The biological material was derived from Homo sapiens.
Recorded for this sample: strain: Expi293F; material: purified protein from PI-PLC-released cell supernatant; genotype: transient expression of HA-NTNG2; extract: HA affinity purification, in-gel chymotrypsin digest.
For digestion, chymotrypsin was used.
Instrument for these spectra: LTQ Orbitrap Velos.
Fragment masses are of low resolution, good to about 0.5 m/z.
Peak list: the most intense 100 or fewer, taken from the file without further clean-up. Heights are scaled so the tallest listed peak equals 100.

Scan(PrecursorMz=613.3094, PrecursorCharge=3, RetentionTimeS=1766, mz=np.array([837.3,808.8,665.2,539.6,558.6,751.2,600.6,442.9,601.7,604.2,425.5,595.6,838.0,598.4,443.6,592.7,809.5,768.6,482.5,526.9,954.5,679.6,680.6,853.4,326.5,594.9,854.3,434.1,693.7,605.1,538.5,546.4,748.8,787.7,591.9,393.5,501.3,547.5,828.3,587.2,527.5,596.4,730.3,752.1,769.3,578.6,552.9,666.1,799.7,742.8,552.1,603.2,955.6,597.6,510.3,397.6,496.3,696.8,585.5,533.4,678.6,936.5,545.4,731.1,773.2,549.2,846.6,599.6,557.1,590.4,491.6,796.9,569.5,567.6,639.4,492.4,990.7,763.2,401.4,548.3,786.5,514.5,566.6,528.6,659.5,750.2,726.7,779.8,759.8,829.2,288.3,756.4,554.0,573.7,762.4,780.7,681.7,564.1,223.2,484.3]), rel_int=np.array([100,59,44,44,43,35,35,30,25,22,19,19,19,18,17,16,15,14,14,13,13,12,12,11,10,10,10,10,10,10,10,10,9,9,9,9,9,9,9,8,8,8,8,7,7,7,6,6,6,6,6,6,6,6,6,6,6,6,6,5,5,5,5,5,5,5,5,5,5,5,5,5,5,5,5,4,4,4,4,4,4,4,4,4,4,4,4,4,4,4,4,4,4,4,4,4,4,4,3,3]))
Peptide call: RKFPAGKVPAFEGDDGF
Match confidence: confident
Formula: C85H124N22O24
Calculated monoisotopic mass: 1836.9159 Da
Mass error: -5.2 ppm
Explained intensity: 43%
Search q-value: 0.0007
Protein's organism: Homo sapiens
Neutral mass: 1836.906 Da
Peaks accounted for:
* 223.2 = y2
* 393.5 = b7^2
* 442.9 = b8^2
* 482.5 = b9-H2O^2
* 501.3 = b14^3 or a4
* 510.3 = y5
* 526.9 = b10^2
* 539.6 = b15^3
* 558.6 = b16^3
* 600.6 = b11^2
* 665.2 = b12^2
* 693.7 = b13^2
* 751.2 = b14^2
* 808.8 = b15^2
* 837.3 = b16^2
* 954.5 = y9
* 955.6 = y9 isotope